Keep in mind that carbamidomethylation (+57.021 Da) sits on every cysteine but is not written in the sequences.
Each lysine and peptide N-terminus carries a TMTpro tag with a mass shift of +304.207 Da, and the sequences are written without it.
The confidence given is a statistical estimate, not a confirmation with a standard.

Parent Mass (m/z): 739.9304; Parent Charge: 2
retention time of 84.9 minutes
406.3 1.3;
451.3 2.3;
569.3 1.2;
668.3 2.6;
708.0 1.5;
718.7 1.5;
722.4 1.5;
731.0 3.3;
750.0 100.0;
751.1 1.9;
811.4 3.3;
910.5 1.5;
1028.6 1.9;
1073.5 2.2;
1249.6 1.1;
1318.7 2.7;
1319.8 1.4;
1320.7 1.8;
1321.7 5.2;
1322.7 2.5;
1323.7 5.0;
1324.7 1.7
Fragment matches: b1 (406.3) | y1 (451.3) | b2 (569.3) | b3 (668.3) | precursor-H2O++ (731.0) | y4 (811.4) | b6 (1028.6) | y6 (1073.5)
Suggested sequence: TYVSCLK
Estimated confidence: very likely, 90%
PTMs: only the fixed ones
Elemental formula: C54[13C]14H113N11[15N]4O18S
Calculated mass: 1477.8460 Da
Error: +0.2 ppm
Matched intensity: 12%
Residues the ladder does not order: S4-L6

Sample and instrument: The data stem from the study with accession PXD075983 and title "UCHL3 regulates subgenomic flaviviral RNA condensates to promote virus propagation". Species sampled: Homo sapiens. Sample conditions: strain: HEK293; material: streptavidin pulldown of cell lysate; extract: biotinylated proteins (BASU proximity labelling, streptavidin enrichment); mixed conditions: ZIKV sfRNA-BoxB or control RNA motif, Zika virus or mock infection. Proteins were subjected to digestion with trypsin. Peptides were fragmented with CID and the spectra were recorded on Q Exactive HF. Expect fragment mass errors of up to 0.5 m/z.